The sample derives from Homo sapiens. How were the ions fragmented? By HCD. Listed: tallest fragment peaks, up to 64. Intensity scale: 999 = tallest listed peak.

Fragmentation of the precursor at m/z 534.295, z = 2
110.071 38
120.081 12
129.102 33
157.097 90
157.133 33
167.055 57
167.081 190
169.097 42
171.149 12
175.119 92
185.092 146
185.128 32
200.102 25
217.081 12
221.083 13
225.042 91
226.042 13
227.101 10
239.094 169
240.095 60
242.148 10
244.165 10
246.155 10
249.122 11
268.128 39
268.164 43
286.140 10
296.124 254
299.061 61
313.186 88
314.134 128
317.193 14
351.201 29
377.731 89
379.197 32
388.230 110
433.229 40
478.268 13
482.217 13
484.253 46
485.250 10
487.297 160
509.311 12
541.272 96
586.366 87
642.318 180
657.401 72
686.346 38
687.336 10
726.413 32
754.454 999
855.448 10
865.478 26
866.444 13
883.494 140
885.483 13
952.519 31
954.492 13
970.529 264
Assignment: PSEPAVVAAAR (prob. 99%)
Matched intensity: 70% | Backbone bonds with an ion: 10 of 10 | From protein: DNA-3-methyladenine glycosylase (MPG, P29372) | Protein positions: 251-261 | Organism: Homo sapiens | Order taken from the database: none
Assignments: 175.119 = y1 +R, 246.155 = y2 +A, 317.193 = y3 +A, 388.230 = y4 +A, 487.297 = y5 +V, 586.366 = y6 +V, 657.401 = y7 +A, 754.454 = y8 +P, 377.731 = y8^2+, 883.494 = y9 +E, 970.529 = y10 +S, 185.092 = b2 +PS, 314.134 = b3 +E, 952.519 = y10-H2O, 167.081 = b2-H2O, 296.124 = b3-H2O, 157.097 = a2, 286.140 = a3, 169.097 = internal PA, 217.081 = internal SE, 227.101 = internal EP, 242.148 = internal VAA, 268.164 = internal PAV, 313.186 = internal VAAA